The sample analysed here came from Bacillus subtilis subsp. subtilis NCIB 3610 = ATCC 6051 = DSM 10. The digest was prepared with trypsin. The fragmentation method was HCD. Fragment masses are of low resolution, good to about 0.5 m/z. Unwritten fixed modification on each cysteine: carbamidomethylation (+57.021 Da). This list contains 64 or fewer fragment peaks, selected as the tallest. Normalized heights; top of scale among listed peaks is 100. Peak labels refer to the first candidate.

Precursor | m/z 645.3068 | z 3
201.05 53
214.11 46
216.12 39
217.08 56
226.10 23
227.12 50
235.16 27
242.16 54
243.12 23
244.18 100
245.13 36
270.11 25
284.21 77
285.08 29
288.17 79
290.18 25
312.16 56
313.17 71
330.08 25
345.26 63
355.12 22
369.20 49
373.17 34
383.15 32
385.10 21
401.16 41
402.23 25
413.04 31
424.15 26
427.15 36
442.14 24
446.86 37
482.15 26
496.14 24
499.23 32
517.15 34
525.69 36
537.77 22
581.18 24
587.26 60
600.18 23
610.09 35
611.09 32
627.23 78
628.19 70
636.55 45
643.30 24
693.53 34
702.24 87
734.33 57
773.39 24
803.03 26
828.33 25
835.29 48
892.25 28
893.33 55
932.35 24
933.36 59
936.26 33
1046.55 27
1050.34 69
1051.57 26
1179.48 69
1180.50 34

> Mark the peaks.
- 290.18: y2 +DR
- 427.15: y3 +H
- 214.11: y3 2+
- 587.26: y4 +C
- 734.33: y5 +F
- 835.29: y6 +T
- 936.26: y7 +T
- 1050.34: y8 +N
- 525.69: y8 2+
- 1179.48: y9 +E
- 803.03: y13 2+
- 201.05: b2 +LS
- 330.08: b3 +E
- 401.16: b4 +A
- 581.18: y9-H2O 2+
- 312.16: b3-H2O
- 383.15: b4-H2O
- 496.14: b5-H2O
- 1180.50: y9 M+1

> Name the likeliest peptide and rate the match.
LSEALQLENTTFCHDR
Est. probability: 99%